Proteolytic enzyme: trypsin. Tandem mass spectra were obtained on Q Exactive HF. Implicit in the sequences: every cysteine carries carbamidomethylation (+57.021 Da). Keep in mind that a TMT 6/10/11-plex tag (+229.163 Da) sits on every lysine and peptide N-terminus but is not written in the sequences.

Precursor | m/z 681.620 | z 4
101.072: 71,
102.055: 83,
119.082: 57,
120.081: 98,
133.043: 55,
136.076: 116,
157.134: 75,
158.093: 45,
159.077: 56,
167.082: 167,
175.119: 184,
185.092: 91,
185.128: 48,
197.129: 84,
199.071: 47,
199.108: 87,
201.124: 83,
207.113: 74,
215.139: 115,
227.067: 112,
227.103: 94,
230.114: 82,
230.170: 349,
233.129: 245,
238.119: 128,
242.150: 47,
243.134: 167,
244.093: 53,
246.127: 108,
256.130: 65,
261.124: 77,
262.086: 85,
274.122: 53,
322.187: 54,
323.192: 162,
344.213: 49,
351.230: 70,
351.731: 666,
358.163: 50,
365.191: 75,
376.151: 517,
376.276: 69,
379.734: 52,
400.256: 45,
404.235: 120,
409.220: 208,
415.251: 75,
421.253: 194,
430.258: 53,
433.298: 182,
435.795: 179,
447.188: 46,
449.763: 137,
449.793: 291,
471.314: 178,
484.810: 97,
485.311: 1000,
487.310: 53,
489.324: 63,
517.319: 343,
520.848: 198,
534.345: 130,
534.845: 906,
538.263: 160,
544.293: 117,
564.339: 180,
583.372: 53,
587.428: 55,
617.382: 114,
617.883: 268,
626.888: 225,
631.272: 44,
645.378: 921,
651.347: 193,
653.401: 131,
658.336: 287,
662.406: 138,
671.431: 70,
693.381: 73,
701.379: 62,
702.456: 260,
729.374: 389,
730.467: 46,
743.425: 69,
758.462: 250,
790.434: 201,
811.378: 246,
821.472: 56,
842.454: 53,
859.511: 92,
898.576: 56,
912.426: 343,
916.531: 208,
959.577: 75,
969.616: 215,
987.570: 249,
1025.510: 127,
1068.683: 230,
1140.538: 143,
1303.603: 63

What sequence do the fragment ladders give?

Precursor neutral mass is 2722.451 Da (m/z 681.620, charge state 4+).

With water plus a proton (19.018) as the starting point, the y ladder from the C-terminus reads:
y1 175.119: +156.101 = R
y2 322.187: +147.068 = F
y3 409.220: +87.033 = S
y4 538.263: +129.043 = E
y5 651.347: +113.084 = L/I
y6 811.378: +160.031 = C(+57.02)
y7 912.426: +101.048 = T
y8 1025.510: +113.084 = L/I
y9 1140.538: +115.028 = D
y10 1303.603: +163.065 = Y
From the last y ion to the whole peptide (MH+): 1419.86 = an unresolved gap

b-ion series, N-terminus onward, starting at 1.007 (a proton):
b1 587.428: +586.421 = K(+229.16) with the terminal +229.16
b2 702.456: +115.028 = D
b4 898.576: +196.120 = a gap that could be P + V
b5 969.616: +71.040 = A
b6 1068.683: +99.067 = V

Joining the ladders at b 1068.683 and y 1303.603: 352.18 = an unresolved gap

Partial sequence: KD[gap 196.120]AV[gap 352.18]YDLTCLESFR. Each L may be isoleucine.

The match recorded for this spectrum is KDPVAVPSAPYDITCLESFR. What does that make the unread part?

196.120 = PV (calculated 196.121)
352.18 = PSAP (calculated 352.175)
The peptide's calculated mass is 2722.441 Da.

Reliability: firm
Peak annotations: 102.055 (immonium E); 120.081 (immonium F); 133.043 (immonium C(cam)); 136.076 (immonium Y); 158.093 (y1-NH3); 159.077 (int(SA)); 167.082 (int(PS-H2O)); 175.119 (y1); 185.092 (int(PS)); 197.129 (int(PV)); 215.139 (int(IT)); 230.170 (tag ion); 238.119 (int(PSA-H2O)); 243.134 (int(LE)); 246.127 (int(CL-CO)); 256.130 (int(PSA)); 261.124 (y4-NH3(2+)); 262.086 (int(TC)); 274.122 (int(CL)); 322.187 (y2); 351.731 (b2(2+)); 376.151 (int(PYD)); 400.256 (b3(2+)); 409.220 (y3); 447.188 (int(APYD)); 449.793 (b4(2+)); 485.311 (b5(2+)); 534.845 (b6(2+)); 538.263 (y4); 583.372 (b7(2+)); 587.428 (b1); 617.883 (b8-H2O(2+)); 626.888 (b8(2+)); 631.272 (int(PSAPYD)); 651.347 (y5); 653.401 (b9-H2O(2+)); 662.406 (b9(2+)); 702.456 (b2); 811.378 (y6); 898.576 (b4); 912.426 (y7); 969.616 (b5); 1025.510 (y8); 1068.683 (b6); 1140.538 (y9); 1303.603 (y10)
Looks chimeric with: NAENAIEALKEYEPEMGK/4 at m/z 681.62, with 376.276 (y1); 415.251 (b2); 433.298 (y2); 544.293 (b3); 564.339 (y3); 658.336 (b4); 693.381 (y4); 729.374 (b5); 790.434 (y5); 842.454 (b6)